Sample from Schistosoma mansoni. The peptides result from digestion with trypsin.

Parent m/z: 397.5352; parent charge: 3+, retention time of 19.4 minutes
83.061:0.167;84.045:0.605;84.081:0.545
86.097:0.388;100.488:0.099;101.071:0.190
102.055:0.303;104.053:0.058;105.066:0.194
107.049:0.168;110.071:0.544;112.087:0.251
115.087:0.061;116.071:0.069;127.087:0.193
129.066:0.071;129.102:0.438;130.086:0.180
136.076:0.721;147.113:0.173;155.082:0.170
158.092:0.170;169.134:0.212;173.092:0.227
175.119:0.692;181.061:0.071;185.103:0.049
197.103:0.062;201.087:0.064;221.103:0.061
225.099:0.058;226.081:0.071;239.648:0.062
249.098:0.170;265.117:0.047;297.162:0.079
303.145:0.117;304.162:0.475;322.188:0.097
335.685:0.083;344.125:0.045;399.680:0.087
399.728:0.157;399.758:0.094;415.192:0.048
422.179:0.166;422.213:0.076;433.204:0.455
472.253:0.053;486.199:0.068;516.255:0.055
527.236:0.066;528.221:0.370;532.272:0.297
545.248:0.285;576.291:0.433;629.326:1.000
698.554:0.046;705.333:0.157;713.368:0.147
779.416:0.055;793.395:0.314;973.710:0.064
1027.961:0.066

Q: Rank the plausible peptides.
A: QNYRPVEER, confident, 99%

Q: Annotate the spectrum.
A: [(84.045, "imm(E-H2O)"), (101.071, "a1"), (102.055, "imm(E)"), (112.087, "imm(R-NH3)"), (136.076, "imm(Y)"), (158.092, "y1-NH3"), (175.119, "y1"), (225.099, "b2-H2O"), (226.081, "b2-NH3"), (304.162, "y2"), (415.192, "y3-H2O"), (433.204, "y3"), (532.272, "y4"), (545.248, "b4-NH3"), (629.326, "y5")]

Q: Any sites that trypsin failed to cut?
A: Zero.

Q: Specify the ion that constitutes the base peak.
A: The ion observed at m/z 629.326 is y5. It represents the last 5 residues (PVEER), charge 1+.

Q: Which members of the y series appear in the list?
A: y1, y2, y3, y4 and y5.